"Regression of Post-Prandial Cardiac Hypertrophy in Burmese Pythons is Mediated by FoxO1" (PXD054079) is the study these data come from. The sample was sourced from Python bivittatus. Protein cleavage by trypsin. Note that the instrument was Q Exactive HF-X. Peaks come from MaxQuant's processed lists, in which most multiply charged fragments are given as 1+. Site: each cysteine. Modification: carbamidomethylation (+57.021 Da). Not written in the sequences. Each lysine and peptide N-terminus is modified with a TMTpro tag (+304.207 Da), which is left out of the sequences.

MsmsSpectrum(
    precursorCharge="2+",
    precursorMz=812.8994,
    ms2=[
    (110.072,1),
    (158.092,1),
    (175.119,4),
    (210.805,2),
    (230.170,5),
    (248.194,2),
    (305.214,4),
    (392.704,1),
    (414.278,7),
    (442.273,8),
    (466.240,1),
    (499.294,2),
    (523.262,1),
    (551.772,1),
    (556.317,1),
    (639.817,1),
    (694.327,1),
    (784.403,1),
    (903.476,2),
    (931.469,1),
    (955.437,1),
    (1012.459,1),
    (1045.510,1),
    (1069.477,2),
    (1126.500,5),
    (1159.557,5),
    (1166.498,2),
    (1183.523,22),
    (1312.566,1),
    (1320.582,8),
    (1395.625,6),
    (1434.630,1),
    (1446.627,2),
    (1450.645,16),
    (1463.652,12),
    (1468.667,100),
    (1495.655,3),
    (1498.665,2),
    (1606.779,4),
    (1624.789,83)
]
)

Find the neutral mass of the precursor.
1623.784 Da; that is (m/z − 1.00728) times 2.

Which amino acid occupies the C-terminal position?
The residue is arginine (R).

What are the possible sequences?
HGGGGGGFGGGGFGSR
How sure: high

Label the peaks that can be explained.
- prec, 1624.789
- y15, 1183.523
- b1, 442.273
- a1, 414.278
- y14, 1126.500
- b12, 1159.557
- y1, 175.119
- intact tag, 305.214
- a8, 903.476
- y13, 1069.477
- y15-NH3, 1166.498
- b2, 499.294
- imm H, 110.072
- y5, 523.262
- y11, 955.437
- y8, 694.327
- b10, 1045.510
- b8, 931.469
- b3, 556.317
- y12, 1012.459
- y4, 466.240
- y1-NH3, 158.092
- b7, 784.403
- b11++, 551.772